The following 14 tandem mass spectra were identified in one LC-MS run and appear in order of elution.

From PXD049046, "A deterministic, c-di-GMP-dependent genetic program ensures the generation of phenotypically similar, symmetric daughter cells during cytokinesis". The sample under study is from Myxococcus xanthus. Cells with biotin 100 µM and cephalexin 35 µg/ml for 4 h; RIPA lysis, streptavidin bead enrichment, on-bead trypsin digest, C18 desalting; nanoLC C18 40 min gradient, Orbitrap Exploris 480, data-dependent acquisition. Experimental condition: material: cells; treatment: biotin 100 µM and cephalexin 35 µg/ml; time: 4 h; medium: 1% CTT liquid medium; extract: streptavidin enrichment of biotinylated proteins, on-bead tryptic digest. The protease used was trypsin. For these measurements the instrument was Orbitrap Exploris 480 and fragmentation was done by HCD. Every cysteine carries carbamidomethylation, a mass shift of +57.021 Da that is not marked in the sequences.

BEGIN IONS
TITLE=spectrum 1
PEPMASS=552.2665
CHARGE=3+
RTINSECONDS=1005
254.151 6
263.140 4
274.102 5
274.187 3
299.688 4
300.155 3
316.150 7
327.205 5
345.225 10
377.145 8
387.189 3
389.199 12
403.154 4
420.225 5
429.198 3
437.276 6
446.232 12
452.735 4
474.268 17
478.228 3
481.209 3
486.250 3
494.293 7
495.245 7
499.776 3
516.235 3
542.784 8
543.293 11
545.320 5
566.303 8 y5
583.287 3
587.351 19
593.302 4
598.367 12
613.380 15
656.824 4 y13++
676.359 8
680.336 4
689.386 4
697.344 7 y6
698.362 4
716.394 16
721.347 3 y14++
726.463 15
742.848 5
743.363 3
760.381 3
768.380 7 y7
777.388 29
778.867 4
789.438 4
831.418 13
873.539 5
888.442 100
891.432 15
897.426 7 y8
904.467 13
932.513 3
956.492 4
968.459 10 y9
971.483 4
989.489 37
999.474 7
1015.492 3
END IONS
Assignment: VNEGSSLAEAMGQHPK [high]
Matched intensity: 8%
Further peaks fit a co-eluting peptide: LTGDELEAVR (2+, m/z 551.79): y2 274.187, y3 345.225, b4 387.189, y4 474.268, y5 587.351, y6 716.394, y7 831.418, y8 888.442, y9 989.489

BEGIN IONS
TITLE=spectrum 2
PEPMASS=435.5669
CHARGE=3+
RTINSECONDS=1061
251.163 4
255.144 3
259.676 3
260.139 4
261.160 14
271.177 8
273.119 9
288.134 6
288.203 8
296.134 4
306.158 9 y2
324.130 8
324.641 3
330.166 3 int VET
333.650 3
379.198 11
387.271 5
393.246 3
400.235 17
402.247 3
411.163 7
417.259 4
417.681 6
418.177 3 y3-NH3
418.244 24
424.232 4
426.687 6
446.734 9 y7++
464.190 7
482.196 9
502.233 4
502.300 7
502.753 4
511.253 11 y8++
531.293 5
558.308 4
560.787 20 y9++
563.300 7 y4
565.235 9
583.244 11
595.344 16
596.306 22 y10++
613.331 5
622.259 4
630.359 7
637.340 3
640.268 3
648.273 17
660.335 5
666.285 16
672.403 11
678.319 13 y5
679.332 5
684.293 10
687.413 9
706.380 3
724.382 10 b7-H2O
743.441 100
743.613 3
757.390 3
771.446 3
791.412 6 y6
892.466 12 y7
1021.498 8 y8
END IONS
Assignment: IAVETIDKEMR [very high]
Matched intensity: 23%

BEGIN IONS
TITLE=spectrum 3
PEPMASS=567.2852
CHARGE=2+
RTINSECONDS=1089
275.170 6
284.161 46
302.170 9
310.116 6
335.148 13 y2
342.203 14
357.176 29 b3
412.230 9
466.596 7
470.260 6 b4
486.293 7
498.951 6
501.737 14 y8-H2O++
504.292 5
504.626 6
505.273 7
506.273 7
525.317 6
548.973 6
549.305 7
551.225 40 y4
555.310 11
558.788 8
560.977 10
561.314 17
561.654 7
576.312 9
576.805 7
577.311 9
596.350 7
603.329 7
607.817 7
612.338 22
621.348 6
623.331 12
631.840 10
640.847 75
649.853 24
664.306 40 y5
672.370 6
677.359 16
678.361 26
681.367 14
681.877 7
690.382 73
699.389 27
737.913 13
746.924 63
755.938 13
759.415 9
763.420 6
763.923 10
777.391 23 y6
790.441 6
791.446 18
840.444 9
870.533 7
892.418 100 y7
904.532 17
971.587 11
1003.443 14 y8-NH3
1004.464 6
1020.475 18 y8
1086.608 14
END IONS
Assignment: IQDLLSECR [very high]
Matched intensity: 28%
Further peaks fit a co-eluting peptide: VELLTAGTTAR (2+, m/z 566.32): b3 342.203, y5 505.273, y6 576.312, y7 677.359, y8 790.441

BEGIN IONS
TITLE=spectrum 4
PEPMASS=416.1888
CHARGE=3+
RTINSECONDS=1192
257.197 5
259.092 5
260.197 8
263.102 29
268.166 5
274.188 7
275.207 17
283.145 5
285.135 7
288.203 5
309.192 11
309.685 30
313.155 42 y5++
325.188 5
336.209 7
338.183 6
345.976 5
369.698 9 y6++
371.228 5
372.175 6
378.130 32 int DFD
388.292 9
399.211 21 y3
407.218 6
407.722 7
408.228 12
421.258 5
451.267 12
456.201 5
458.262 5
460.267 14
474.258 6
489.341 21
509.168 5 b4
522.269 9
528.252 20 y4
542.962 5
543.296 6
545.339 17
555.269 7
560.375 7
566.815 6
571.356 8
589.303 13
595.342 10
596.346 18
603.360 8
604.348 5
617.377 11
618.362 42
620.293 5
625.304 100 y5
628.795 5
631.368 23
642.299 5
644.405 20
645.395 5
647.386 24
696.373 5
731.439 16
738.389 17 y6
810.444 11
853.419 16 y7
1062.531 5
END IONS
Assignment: MDFDLPESHR [very high]
Matched intensity: 32%
Further peaks fit a co-eluting peptide: MGNFHVSIKEEDEATLKK (5+, m/z 416.01): y2 275.207, y3 388.292, y4 489.341, y5 560.375, y9 1062.531

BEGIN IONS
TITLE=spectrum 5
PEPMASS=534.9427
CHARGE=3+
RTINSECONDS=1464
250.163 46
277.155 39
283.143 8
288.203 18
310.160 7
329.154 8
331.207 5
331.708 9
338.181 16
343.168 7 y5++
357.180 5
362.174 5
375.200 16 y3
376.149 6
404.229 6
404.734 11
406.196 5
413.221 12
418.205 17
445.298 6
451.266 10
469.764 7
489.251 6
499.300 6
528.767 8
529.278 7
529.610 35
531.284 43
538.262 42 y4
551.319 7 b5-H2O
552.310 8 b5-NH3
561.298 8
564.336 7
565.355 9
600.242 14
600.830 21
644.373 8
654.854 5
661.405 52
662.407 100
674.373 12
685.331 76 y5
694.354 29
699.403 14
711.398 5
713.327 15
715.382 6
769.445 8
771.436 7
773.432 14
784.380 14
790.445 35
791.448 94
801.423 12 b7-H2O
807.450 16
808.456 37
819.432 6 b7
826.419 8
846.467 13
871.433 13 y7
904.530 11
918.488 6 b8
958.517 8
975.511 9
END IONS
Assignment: EKLPTYSVFYEAR [high]
Matched intensity: 17%
Further peaks fit a co-eluting peptide: YIEPLLYR (2+, m/z 533.80): b2 277.155, y2 338.181, b3 406.196, y3 451.266, y5 661.405, y6 790.445

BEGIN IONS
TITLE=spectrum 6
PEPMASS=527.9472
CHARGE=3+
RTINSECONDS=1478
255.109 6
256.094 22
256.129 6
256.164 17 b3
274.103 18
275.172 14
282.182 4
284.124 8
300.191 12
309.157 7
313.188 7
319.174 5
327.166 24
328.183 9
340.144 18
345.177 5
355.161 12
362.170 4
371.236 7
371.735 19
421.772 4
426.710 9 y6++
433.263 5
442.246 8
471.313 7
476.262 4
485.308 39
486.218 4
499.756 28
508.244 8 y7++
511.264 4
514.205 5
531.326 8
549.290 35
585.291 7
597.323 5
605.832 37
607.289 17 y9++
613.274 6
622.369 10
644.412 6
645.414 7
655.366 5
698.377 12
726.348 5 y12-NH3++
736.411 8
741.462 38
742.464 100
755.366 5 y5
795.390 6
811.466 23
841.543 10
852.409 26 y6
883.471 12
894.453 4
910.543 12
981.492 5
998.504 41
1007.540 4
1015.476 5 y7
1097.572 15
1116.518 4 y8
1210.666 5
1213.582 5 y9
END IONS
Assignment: LAALPTYPWQHER [high]
Matched intensity: 12%
Further peaks fit a co-eluting peptide: VNVPLVLSGR (2+, m/z 527.32): b3 313.188, y3 319.174, y5 531.326, y6 644.412, y7 741.462

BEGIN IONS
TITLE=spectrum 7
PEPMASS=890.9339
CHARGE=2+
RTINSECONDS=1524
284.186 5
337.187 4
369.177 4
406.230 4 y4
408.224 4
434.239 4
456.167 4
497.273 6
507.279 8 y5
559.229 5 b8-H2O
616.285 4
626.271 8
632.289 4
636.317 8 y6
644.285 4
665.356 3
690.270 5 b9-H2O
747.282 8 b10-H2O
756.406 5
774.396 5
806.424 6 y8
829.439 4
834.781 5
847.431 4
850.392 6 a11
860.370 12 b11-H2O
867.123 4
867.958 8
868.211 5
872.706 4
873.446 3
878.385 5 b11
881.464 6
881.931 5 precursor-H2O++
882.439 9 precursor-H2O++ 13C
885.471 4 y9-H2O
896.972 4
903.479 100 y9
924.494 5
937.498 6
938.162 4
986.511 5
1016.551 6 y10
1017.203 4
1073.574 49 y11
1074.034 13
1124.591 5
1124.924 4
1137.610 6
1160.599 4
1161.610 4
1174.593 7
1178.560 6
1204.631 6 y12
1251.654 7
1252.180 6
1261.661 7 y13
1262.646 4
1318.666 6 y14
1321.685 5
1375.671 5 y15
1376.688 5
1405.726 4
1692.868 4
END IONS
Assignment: SFGGGGGGMGLPGLETTASK [very high]
Matched intensity: 55%

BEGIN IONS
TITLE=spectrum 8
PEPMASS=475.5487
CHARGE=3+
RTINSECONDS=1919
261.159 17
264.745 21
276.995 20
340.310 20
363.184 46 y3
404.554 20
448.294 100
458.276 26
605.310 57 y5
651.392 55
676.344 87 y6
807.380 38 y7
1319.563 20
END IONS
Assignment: GSDAGMVMAELMGR [high]
Matched intensity: 43%

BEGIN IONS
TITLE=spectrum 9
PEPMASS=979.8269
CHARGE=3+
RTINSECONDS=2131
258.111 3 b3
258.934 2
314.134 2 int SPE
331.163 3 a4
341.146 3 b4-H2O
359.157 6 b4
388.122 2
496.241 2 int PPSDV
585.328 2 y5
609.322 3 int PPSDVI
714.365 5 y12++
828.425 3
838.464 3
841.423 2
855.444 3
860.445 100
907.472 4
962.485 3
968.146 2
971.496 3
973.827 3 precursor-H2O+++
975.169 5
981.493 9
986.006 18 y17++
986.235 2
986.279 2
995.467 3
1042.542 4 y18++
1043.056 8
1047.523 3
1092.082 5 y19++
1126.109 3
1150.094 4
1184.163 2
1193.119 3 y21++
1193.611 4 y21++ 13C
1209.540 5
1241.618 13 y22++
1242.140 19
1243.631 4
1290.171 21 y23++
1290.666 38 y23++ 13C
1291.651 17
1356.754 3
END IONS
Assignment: AEGTPPSDVIPALFDEEPRFPSPEIAR [high]
Matched intensity: 39%

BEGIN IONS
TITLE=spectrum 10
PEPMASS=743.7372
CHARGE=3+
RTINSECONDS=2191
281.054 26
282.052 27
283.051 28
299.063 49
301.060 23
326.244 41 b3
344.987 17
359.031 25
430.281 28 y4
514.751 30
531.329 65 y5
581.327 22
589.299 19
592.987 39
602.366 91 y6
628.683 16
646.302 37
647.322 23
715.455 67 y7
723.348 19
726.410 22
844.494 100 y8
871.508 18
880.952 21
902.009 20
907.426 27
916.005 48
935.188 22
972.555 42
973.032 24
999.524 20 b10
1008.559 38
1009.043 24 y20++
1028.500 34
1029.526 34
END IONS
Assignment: VLIVDDVASSGDTLELATALAR [high]
Matched intensity: 37%

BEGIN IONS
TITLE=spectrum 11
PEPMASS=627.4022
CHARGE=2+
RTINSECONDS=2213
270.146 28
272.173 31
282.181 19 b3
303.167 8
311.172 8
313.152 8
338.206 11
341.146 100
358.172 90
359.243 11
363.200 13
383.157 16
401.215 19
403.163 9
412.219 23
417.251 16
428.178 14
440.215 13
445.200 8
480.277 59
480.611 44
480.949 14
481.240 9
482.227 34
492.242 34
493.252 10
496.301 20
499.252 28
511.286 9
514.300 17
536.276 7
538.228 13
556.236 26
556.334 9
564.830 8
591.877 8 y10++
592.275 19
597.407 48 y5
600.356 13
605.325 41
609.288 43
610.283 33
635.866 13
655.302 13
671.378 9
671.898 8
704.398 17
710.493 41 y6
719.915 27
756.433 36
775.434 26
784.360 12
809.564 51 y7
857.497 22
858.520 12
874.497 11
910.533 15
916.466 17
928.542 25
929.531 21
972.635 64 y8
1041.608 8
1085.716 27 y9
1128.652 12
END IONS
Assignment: APIYVIPLVLR [very high]
Matched intensity: 17%

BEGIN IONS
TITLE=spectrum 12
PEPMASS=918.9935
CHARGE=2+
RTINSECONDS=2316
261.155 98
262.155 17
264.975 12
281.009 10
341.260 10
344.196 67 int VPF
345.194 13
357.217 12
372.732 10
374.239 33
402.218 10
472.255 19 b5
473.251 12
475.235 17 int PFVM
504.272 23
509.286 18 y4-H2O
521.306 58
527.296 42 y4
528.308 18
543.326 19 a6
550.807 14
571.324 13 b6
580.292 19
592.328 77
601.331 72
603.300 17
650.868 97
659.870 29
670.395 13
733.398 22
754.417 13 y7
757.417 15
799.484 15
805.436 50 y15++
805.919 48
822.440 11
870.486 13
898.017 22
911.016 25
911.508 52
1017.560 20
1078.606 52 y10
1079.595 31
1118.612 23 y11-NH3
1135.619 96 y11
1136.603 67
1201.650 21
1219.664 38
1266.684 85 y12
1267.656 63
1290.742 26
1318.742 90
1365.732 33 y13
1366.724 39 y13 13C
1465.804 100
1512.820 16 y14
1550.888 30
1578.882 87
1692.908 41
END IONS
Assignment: AGVPFVMGPLNGGLPWPK [high]
Matched intensity: 28%

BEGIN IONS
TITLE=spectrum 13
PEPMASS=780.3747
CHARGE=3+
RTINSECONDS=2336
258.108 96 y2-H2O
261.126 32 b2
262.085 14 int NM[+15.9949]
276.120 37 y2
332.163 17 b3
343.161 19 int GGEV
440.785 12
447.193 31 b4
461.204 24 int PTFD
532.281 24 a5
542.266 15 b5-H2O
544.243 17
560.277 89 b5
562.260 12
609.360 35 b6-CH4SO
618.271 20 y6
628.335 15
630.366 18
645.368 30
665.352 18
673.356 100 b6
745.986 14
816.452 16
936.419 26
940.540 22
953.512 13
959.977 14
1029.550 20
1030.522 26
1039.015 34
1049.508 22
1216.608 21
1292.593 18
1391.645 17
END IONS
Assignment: M[+15.9949]LADLIPTFDTINM[+15.9949]IGGEVEQ [high]
Matched intensity: 59%

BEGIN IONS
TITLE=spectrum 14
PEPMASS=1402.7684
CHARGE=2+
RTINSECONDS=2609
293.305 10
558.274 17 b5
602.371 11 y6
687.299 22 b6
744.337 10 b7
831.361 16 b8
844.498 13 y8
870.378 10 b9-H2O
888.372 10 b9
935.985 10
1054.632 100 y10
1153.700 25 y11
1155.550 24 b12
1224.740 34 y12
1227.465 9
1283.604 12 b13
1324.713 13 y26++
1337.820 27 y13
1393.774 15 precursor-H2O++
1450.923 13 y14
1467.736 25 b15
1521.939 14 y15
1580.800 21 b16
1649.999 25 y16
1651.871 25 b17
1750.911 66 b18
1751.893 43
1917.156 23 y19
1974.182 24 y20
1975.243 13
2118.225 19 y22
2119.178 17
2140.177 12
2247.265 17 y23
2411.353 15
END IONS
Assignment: GVTHYEGSGPAVQALLAVPILEASGLVR [very high]
Matched intensity: 83%